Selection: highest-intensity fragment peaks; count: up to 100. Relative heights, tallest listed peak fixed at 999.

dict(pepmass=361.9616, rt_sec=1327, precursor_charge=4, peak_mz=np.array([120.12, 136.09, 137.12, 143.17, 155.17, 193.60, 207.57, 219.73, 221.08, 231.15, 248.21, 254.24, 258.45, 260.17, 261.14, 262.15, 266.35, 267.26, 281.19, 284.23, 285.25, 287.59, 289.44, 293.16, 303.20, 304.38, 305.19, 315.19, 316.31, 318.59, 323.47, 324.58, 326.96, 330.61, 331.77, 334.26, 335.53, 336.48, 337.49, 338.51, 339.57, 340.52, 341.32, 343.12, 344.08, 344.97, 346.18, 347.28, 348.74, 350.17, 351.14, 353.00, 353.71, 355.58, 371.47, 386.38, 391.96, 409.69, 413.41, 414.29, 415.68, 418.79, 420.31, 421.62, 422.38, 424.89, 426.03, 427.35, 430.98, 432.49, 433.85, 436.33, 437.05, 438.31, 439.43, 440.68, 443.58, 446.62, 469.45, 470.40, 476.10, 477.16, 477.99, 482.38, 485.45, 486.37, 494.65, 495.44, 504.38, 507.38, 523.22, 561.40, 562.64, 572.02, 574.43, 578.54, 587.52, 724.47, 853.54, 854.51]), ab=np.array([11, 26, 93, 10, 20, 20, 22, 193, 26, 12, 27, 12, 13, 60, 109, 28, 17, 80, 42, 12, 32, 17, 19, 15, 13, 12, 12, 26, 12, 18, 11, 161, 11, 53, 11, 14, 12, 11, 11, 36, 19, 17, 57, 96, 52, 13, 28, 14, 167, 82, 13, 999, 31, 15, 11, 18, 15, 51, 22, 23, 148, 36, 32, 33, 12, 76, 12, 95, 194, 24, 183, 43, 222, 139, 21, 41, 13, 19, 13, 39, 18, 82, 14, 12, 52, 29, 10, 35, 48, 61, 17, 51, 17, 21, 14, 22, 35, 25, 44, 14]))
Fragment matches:
341.32	y3
438.31	y4
219.73	y4²⁺
433.85	y7²⁺
507.38	y8²⁺
572.02	y9²⁺
437.05	y10³⁺
436.33	b6²⁺
504.38	b7²⁺
137.12	y1-H2O
420.31	y4-H2O
343.12	y6-H2O²⁺
414.29	b3-H2O
561.40	b4-H2O
427.35	b6-H2O²⁺
430.98	b10³⁺ or y10-H2O³⁺
136.09	imm. Y
439.43	y4 isotope
Top hit: K[Label:13C(6)15N(2)]R[Label:13C(6)15N(4)]EFYEK[Label:13C(6)15N(2)]PSVK[Label:13C(6)15N(2)], probability 99%
Modifications: a heavy SILAC label on K1, a heavy SILAC label on R2, a heavy SILAC label on K7 and a heavy SILAC label on K11
Monoisotopic mass: 1443.8176 Da
Precursor mass error: -0.2 ppm
Explained intensity: 31%
Protein's organism: Staphylococcus aureus
Observed mass: 1443.817 Da
Residues the ladder does not order: Y5-E6, S9-K11

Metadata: In terms of species, the sample is from Staphylococcus aureus subsp. aureus str. Newman. Digestion was done with trypsin. The fragmentation method was CID. Fragments were measured at unit resolution, so match them within 0.5 m/z.